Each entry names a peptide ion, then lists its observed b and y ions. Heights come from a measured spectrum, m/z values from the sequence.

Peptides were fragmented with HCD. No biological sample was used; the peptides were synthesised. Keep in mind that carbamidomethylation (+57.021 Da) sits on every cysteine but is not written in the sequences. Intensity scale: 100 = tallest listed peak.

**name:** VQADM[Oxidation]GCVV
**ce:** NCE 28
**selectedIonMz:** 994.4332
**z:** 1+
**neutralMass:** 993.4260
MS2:
778.29 100 b7
877.35 99 b8
767.31 54 y7
561.23 47 b5
618.26 38 b6
581.24 29 y5
696.27 28 y6
228.13 26 b2
414.20 26 b4
895.36 15 y8
377.19 12 y3
299.17 11 b3
434.21 7 y4

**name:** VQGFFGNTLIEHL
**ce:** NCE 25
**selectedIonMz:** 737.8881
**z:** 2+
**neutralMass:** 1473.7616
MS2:
1247.64 100 y11
228.13 97 b2
1043.55 54 y9
896.48 44 y8
285.16 31 b3
688.35 28 y12²⁺
432.22 21 b4
511.29 15 y4
1190.62 13 y10
269.16 12 y2
398.20 12 y3
579.29 8 b5
725.42 8 y6
839.46 7 y7
624.37 6 y5
522.28 4 y9²⁺
672.34 4 b12²⁺
595.81 2 y10²⁺
636.31 2 b6
964.49 2 b9
1077.57 2 b10
1206.62 2 b11
750.36 1 b7
851.40 1 b8

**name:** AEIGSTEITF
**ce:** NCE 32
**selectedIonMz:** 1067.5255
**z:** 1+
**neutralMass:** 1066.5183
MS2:
688.31 100 b7
201.09 74 b2
371.19 58 b4
314.17 49 b3
267.13 41 y2
559.27 36 b6
458.22 24 b5
801.40 15 b8
380.22 9 y3
902.45 8 b9
166.09 6 y1
867.45 5 y8

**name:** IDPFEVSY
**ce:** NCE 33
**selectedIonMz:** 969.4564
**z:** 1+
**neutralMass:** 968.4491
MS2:
473.24 100 b4
602.28 56 b5
701.35 33 b6
741.35 25 y6
269.11 19 y2
229.12 16 b2
326.17 15 b3
788.38 6 b7
182.08 5 y1
368.18 5 y3
497.22 3 y4
644.29 2 y5

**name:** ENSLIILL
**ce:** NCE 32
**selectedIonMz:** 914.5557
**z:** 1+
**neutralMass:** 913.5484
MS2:
444.21 100 b4
331.12 76 b3
557.29 68 b5
244.09 23 b2
245.19 17 y2
670.38 17 b6
783.46 3 b7
132.10 1 y1

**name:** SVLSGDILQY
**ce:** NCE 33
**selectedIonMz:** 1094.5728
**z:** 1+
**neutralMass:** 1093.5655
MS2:
559.27 100 b6
300.19 64 b3
187.11 49 b2
672.36 33 b7
387.22 25 b4
310.14 20 y2
423.22 10 y3
444.25 8 b5
785.44 7 b8
182.08 2 y1
536.31 2 y4
913.50 1 b9

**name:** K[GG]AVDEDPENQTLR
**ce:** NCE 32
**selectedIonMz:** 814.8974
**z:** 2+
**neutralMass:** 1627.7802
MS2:
857.45 100 y7
1315.61 39 y11
1216.54 37 y10
413.25 23 b3
1101.52 18 y9
972.47 15 y8
314.18 14 b2
1386.65 14 y12
631.35 9 y5
772.35 8 b6
175.12 7 y1
528.28 5 b4
389.25 4 y3
288.20 3 y2
517.31 3 y4
657.32 3 b5
658.31 3 y11²⁺
760.39 3 y6
429.23 1 y7²⁺

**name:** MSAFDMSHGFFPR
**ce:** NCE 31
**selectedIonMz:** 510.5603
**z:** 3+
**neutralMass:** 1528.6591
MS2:
699.82 100 y12²⁺
620.78 87 y10²⁺
623.33 87 y5
656.30 67 y11²⁺
547.25 53 y9²⁺
847.42 50 y7
760.39 46 y6
380.70 35 y6²⁺
219.08 33 b2
489.73 30 y8²⁺
272.17 27 y2
1093.49 26 y9
419.24 22 y3
978.46 19 y8
424.21 18 y7²⁺
566.31 15 y4
175.12 10 y1
290.12 5 b3
552.21 5 b5
1240.56 5 y10

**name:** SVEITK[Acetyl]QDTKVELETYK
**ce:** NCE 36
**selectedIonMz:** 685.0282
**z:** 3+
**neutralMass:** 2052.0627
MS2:
187.11 100 b2
812.93 72 y13²⁺
147.11 45 y1
762.40 44 y12²⁺
316.15 38 b3
411.22 37 y3
881.46 35 y7
310.18 32 y2
1225.63 31 y10
1110.60 29 y9
782.39 27 y6
1353.69 24 y11
869.47 19 y14²⁺
1009.56 19 y8
540.27 15 y4
653.35 15 y5
677.35 14 y11²⁺
933.99 14 y15²⁺
555.81 7 y9²⁺

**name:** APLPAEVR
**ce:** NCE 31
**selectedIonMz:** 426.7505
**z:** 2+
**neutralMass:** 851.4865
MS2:
571.32 100 y5
169.10 34 b2
684.40 19 y6
286.16 18 y5²⁺
274.19 15 y2
474.27 7 y4
175.12 5 y1
282.18 5 b3
781.46 4 y7
403.23 3 y3
342.71 1 y6²⁺